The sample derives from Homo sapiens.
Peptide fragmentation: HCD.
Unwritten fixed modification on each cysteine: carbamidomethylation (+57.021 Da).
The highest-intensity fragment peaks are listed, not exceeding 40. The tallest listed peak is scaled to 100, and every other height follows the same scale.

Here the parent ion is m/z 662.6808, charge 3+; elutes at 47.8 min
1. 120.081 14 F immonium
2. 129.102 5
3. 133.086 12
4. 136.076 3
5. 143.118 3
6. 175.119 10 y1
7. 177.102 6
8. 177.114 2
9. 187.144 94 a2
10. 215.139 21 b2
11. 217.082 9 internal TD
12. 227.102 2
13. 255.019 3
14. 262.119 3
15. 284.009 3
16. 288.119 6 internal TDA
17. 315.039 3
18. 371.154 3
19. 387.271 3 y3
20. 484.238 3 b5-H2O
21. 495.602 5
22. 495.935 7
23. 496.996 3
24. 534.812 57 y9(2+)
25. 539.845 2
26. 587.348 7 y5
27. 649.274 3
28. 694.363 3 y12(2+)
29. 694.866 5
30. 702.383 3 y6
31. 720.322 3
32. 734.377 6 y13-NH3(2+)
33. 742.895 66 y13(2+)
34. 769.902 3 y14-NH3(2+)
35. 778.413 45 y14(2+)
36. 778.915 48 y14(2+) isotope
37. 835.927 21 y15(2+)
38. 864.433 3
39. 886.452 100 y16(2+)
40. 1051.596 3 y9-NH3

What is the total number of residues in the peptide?
A total of 18 residues.

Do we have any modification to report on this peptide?
No, none to report.

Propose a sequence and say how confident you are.
TITDAPGFDPLRDAEVLR [near certain]

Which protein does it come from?
Annexin A11 (ANXA11, P50995), residues 193 to 210.

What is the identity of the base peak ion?
Peak m/z 886.452 -> y16(2+): the last 16 residues (TDAPGFDPLRDAEVLR), charge 2+.

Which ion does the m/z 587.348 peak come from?
The peak at m/z 587.348 is y5: the last 5 residues (AEVLR), charge 1+.

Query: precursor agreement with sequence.
theoretical_mz=662.6812; error=-0.6 ppm.